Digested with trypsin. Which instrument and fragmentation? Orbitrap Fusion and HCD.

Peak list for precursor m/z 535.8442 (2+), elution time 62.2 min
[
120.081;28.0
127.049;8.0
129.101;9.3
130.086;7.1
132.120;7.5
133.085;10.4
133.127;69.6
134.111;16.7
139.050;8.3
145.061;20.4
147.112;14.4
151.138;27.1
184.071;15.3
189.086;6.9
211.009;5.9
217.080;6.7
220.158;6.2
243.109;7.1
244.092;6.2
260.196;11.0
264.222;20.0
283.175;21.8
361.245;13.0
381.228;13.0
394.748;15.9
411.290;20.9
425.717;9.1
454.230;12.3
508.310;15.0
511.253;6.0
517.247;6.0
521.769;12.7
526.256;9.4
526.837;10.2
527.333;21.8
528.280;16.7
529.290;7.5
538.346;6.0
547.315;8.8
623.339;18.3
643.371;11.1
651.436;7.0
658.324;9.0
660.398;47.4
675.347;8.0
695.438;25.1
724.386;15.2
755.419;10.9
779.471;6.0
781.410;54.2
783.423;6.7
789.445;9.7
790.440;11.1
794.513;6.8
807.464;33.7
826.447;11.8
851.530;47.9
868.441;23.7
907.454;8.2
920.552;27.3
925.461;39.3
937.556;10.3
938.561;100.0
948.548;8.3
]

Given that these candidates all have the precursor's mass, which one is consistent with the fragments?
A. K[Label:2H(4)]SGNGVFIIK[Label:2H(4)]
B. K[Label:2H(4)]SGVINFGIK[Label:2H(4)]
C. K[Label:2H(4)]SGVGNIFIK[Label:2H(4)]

K[Label:2H(4)]SGVGNIFIK[Label:2H(4)], candidate C.

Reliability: very high
Peak assignments:
| m/z | ion |
|---|---|
| 120.081 | imm(F) |
| 127.049 | int SG-H2O |
| 133.127 | y1-H2O |
| 134.111 | y1-NH3 |
| 145.061 | int SG |
| 151.138 | y1 |
| 220.158 | b2 |
| 264.222 | y2 |
| 411.290 | y3 |
| 526.837 | precursor-H2O++ |
| 527.333 | precursor-NH3++ |
| 547.315 | b6 |
| 643.371 | b7-NH3 |
| 660.398 | b7 |
| 695.438 | y6 |
| 779.471 | a8 |
| 790.440 | b8-NH3 |
| 794.513 | y7 |
| 807.464 | b8 |
| 851.530 | y8 |
| 920.552 | b9 |
| 938.561 | y9 |